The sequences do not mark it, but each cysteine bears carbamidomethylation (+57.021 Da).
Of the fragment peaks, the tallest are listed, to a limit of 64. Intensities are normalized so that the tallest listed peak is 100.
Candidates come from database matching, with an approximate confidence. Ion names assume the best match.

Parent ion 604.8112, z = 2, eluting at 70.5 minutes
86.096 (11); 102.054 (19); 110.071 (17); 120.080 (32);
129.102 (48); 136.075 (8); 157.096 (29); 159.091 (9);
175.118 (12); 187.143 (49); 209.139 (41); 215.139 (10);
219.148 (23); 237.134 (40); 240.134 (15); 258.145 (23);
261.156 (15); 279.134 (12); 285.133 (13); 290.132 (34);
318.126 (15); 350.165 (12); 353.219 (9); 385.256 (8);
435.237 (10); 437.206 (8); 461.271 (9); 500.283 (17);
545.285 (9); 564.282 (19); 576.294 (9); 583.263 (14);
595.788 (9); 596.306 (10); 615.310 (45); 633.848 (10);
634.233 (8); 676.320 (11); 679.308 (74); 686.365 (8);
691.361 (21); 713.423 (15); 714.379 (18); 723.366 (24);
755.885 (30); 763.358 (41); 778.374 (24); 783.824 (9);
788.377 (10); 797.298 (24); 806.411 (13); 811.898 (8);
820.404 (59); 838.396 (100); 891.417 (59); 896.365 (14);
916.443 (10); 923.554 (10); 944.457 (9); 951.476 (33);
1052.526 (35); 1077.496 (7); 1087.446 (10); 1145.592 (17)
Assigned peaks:
| m/z | ion |
|---|---|
| 261.156 | y2+ +NK |
| 461.271 | y4+ +TV |
| 576.294 | y5+ +D |
| 723.366 | y6+ +F |
| 838.396 | y7+ +D |
| 951.476 | y8+ +I |
| 1052.526 | y9+ +T |
| 157.096 | b2+ +GV |
| 258.145 | b3+ +T |
| 240.134 | b3-H2O+ |
| 353.219 | b4-H2O+ |
| 615.310 | b6-H2O+ |
| 129.102 | a2+ |
| 86.096 | immonium L/I |
| 120.080 | immonium F |
Hits:
1. GVTIDFDTVNK 0.99
Molecular formula: C53H85N13O19; Calculated monoisotopic mass: 1207.6085 Da; Intensity explained: 32%; Protein: Glycine--tRNA ligase (GARS1, P41250); Position in protein: 669-679; Organism: Homo sapiens; Precursor neutral mass: 1207.608 Da; Peptide ends: one end was not made by the enzyme

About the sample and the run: The sample analysed here came from Homo sapiens. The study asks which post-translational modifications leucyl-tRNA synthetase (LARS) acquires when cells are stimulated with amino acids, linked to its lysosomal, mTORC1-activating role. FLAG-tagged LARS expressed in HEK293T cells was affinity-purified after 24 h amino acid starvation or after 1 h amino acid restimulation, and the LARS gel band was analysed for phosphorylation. Conditions of this sample: strain: HEK293T; material: cells; genotype: overexpression of FLAG-tagged LARS; extract: anti-FLAG affinity purification, in-gel digest of LARS band. The peptides result from digestion with trypsin. The mass spectrometer was Orbitrap Eclipse.